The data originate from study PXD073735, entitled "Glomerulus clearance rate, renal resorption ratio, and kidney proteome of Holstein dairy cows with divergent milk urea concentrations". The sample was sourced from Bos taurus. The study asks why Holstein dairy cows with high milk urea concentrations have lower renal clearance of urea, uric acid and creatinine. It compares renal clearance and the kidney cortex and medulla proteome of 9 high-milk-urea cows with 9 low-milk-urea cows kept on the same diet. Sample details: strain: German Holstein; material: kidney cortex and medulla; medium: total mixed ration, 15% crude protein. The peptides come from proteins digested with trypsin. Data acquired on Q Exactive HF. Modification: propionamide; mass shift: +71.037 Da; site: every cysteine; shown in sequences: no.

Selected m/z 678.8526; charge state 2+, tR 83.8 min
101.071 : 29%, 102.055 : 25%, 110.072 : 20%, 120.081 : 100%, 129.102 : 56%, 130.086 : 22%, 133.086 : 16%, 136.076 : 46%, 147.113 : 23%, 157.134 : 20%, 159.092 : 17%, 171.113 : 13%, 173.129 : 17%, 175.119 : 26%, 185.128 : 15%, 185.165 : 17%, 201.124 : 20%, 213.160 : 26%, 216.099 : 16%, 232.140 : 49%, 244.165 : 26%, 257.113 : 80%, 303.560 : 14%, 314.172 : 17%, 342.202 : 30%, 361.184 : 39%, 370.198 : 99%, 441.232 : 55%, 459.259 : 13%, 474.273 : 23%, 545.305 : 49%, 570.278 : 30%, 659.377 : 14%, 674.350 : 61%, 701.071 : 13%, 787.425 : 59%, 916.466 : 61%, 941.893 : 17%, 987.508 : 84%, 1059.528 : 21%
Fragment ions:
370.198 b3
987.508 y9
257.113 b2
916.466 y8
674.350 y6
787.425 y7
441.232 b4
232.140 y2
545.305 y5
361.184 y3
570.278 b5
342.202 a3
175.119 y1
213.160 int VL
102.055 Imm-E
474.273 y4
157.134 int LA-CO
185.165 int VL-CO
314.172 int LAE
185.128 int LA
Assignment: (+27.99)-EVLAELEALEGR
Posterior probability: 90%
Not ruled out: none in contention
Calculated mass: 1355.6933 Da
Mass error: -1.9 ppm
Intensity explained: 63%
Cleavages seen: 10 of 11
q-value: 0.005
Order not fixed by the main ion series: E1-V2